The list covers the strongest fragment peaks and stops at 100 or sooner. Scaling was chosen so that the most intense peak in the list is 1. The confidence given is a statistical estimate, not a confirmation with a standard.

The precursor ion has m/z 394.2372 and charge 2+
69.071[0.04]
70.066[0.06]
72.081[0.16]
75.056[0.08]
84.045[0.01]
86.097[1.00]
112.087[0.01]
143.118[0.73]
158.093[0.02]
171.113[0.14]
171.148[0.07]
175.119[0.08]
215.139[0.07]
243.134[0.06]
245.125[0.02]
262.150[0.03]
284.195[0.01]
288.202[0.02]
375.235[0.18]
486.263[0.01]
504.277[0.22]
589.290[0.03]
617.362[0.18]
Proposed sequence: GIIELSR [0.50]; alternatively GILELSR [0.50]
Mass alone cannot separate the I and L versions.
Precursor neutral mass: 786.460 Da
Annotation (first sequence): 86.10 -> Imm-L/I | 143.12 -> a2 | 504.28 -> y4 | 617.36 -> y5 | 375.24 -> y3 | 171.11 -> b2 | 175.12 -> y1 | 215.14 -> int IE-CO | 243.13 -> int IE | 262.15 -> y2 | 245.13 -> y2-NH3 | 158.09 -> y1-NH3 | 486.26 -> y4-H2O | 112.09 -> Imm-R-NH3 | 284.20 -> b3 | 84.05 -> Imm-E-H2O

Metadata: Material from Escherichia coli was analysed. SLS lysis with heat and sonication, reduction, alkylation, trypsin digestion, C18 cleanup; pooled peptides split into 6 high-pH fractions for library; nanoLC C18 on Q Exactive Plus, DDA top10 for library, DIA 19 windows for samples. Proteins were cut into peptides with trypsin.